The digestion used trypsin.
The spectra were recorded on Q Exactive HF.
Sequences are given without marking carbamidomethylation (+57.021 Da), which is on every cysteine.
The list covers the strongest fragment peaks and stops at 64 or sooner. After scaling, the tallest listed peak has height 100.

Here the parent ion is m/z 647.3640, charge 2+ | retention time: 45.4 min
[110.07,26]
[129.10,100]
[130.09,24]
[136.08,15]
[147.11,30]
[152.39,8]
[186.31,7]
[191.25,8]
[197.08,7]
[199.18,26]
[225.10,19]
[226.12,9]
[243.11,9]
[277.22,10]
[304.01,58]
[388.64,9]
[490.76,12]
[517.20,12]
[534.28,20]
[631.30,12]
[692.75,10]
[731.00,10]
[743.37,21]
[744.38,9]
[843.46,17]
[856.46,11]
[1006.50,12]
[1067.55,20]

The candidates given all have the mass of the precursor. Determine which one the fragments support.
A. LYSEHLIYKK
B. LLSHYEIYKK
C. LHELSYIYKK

B; LLSHYEIYKK.

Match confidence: high, 99%
Fragment matches:
immonium H 110.07
y1-H2O+ 129.10
y1-NH3+ 130.09
immonium Y 136.08
y1+ 147.11
a2+ 199.18
internal SH 225.10
y7++ 490.76
internal SHYE 517.20
y8++ 534.28
b6+ 743.37
y6+ 843.46
b7+ 856.46
y8+ 1067.55